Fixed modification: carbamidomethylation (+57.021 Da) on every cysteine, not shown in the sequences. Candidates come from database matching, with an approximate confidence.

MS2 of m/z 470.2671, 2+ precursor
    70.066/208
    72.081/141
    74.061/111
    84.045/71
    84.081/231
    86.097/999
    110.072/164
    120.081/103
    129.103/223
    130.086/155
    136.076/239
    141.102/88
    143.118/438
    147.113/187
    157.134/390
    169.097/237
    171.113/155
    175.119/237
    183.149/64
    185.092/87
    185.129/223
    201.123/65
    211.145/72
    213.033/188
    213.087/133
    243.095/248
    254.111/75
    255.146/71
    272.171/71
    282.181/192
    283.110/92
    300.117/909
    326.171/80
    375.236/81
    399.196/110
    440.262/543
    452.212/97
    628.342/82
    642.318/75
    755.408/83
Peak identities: 86.097: immonium L/I; 300.117: int SDP; 440.262: y4; 157.134: a2; 175.119: y1; 185.129: b2; 70.066: immonium P; 755.408: y7; 642.318: y6; 255.146: y2-NH3; 272.171: y2
Sequence: AIISDPAPR
Est. probability: 98%
Modifications: none | Formula: C41H70N12O13 | Monoisotopic mass: 938.5185 Da | Precursor mass error: +1.2 ppm | Bonds covered: 5 of 8 | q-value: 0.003 | Protein: WW domain-containing protein (pqbp-1.1, O16786) | Protein positions: 126-134

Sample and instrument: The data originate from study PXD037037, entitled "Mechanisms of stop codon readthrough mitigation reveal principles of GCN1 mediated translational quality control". Organisms in this study: Caenorhabditis elegans and Homo sapiens. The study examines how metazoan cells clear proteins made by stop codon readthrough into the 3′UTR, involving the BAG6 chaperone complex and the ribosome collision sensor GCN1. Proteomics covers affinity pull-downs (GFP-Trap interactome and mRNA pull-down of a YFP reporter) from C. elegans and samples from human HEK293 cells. Proteins were subjected to digestion with trypsin. Which instrument and fragmentation? Q Exactive HF and HCD.